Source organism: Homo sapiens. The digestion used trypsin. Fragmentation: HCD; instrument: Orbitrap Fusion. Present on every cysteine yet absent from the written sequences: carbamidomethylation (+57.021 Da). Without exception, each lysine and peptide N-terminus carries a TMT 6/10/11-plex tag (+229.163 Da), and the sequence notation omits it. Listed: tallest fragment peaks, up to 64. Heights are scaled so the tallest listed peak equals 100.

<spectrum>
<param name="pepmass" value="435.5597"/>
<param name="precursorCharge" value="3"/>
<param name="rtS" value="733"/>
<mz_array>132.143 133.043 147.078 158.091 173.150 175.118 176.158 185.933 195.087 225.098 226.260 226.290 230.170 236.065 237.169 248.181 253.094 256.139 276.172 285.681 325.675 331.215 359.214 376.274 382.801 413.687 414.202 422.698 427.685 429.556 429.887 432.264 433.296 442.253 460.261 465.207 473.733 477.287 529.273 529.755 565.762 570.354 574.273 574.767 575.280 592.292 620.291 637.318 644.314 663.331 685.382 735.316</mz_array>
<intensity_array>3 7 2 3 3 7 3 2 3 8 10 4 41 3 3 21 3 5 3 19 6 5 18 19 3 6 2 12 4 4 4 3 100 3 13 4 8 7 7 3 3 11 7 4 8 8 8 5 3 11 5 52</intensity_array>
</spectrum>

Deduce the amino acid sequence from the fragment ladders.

The precursor appears at m/z 435.5597 with charge 3+; its neutral mass is 1303.657 Da.

y series | from C-terminus | start H2O + H+ (19.018):
y1 376.274: +357.256 = K(+229.16)
y2 433.296: +57.022 = G
y3 570.354: +137.058 = H
y4 685.382: +115.028 = D
Going from the last y ion to the whole peptide (MH+): 619.28 = an unassigned stretch

b fragments, read from the N-terminus, starting with one proton (1.007):
b1 359.214: +358.207 = E with the terminal +229.16
b2 460.261: +101.047 = T
b3 620.291: +160.030 = C(+57.02)
b4 735.316: +115.025 = D
Taking water and the last b ion from MH+ leaves 551.34 = an unassigned stretch

For the matched peptide, ETCDHGK, the calculated mass is 1303.660 Da.

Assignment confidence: near certain, 99%
Peak identities:
| m/z | ion |
|---|---|
| 133.04 | immonium C(cam) |
| 195.09 | internal-HG |
| 225.10 | internal-DH-CO |
| 230.17 | tag ion |
| 253.09 | internal-DH |
| 285.68 | y3^2 |
| 331.22 | a1 |
| 359.21 | b1 |
| 376.27 | y1 |
| 414.20 | y5-H2O^2 |
| 427.69 | b5-H2O^2 |
| 429.56 | precursor-H2O^3 |
| 429.89 | precursor-NH3^3 |
| 432.26 | a2 |
| 433.30 | y2 |
| 442.25 | b2-H2O |
| 460.26 | b2 |
| 465.21 | b6^2 |
| 473.73 | y6^2 |
| 570.35 | y3 |
| 592.29 | a3 |
| 620.29 | b3 |
| 685.38 | y4 |
| 735.32 | b4 |